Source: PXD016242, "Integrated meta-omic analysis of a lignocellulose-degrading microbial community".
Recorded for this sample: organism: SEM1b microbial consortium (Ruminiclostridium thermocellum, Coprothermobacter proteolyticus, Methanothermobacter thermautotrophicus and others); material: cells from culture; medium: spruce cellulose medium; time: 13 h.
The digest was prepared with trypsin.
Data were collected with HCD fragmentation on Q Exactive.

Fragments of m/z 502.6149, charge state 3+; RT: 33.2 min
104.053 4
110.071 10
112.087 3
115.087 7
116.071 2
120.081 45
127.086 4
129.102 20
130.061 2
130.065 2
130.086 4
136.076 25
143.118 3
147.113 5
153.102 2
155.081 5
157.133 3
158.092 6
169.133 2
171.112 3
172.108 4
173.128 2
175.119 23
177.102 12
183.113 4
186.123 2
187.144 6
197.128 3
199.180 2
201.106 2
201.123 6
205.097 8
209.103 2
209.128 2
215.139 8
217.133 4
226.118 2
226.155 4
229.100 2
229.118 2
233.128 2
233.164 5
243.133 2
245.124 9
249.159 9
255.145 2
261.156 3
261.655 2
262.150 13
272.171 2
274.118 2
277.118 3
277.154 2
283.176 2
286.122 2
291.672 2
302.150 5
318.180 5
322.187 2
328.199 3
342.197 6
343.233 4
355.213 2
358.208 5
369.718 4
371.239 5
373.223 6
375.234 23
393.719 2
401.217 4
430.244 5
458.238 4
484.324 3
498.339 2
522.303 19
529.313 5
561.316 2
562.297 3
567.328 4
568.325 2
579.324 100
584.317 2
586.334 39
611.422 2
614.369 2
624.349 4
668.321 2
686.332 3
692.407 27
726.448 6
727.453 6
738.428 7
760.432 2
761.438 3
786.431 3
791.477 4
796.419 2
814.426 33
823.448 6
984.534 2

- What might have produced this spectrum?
  * KPFGVGPMIGFLSR, secure, 99%

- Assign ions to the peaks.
  M immonium = 104.053; R-NH3 immonium = 112.087; F immonium = 120.081; internal GP-CO = 127.086; internal IG-CO = 143.118; internal GP = 155.081; y1-NH3 = 158.092; internal IG = 171.112; internal LS-CO = 173.128; y1 = 175.119; internal FG-CO = 177.102; internal LS-H2O = 183.113; internal PM-CO = 201.106; internal LS = 201.123; internal FG = 205.097; b2-NH3 = 209.128; b2 = 226.155; internal PM = 229.100; y2-NH3 = 245.124; y4++ = 261.655; y2 = 262.150; internal GPM = 286.122; internal PFG = 302.150; internal IGF = 318.180; b7++ = 342.197; b3-H2O = 355.213; y3-NH3 = 358.208; b3 = 373.223; y3 = 375.234; internal PFGV = 401.217; b4 = 430.244; internal PFGVG = 458.238; y4 = 522.303; b5 = 529.313; y5-H2O = 561.316; y5-NH3 = 562.297; b6-H2O = 568.325; y5 = 579.324; b6 = 586.334; y6 = 692.407; a8 = 786.431; b8-H2O = 796.419; b8 = 814.426; y7 = 823.448; b10 = 984.534

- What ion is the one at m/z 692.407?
  Identity of m/z 692.407: y6 - the last 6 residues (IGFLSR), charge 1+.

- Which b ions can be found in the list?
  b2, b3, b4, b5, b6, b7, b8 and b10.